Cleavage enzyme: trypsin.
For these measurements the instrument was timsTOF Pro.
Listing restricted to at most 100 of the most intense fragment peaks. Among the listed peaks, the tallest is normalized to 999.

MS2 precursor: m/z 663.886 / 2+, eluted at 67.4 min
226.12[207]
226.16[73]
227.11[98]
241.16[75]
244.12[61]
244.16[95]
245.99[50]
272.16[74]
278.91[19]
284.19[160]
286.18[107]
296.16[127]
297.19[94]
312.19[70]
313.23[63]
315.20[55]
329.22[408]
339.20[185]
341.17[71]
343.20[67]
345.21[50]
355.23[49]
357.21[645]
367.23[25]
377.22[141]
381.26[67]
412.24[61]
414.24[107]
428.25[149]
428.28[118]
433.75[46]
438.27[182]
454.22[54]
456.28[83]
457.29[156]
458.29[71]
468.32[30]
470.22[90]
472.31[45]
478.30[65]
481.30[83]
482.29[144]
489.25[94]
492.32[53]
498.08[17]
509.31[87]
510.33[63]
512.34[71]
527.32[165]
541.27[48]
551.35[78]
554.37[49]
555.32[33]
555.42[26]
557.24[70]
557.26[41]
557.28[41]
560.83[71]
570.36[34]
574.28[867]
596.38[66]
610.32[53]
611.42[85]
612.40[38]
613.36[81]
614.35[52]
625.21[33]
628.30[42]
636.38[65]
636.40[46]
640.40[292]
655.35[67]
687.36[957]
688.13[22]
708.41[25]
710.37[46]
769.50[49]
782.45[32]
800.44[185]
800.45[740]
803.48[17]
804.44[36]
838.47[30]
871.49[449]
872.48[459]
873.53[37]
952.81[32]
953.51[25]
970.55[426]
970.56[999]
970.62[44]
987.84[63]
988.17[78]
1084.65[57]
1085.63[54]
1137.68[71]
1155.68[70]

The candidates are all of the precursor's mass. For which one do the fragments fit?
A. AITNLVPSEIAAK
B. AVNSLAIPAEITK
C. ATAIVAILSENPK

Which one? C, ATAIVAILSENPK. b and y ions that find a matching peak: 1 for A, 1 for B and 11 for C.

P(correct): 0.99
Fragment ions: 970.56 y9 | 687.36 y6 | 574.28 y5 | 800.45 y7 | 357.21 b4 | 871.49 y8 | 329.22 a4 | 640.40 b7 | 226.12 b3-H2O | 339.20 b4-H2O | 438.27 b5-H2O | 527.32 b6 | 286.18 int(TAI) | 244.16 y2 | 470.22 y4-NH3 | 509.31 b6-H2O | 456.28 b5 | 244.12 b3 | 557.26 y5-NH3 | 782.45 y7-H2O | 953.51 y9-NH3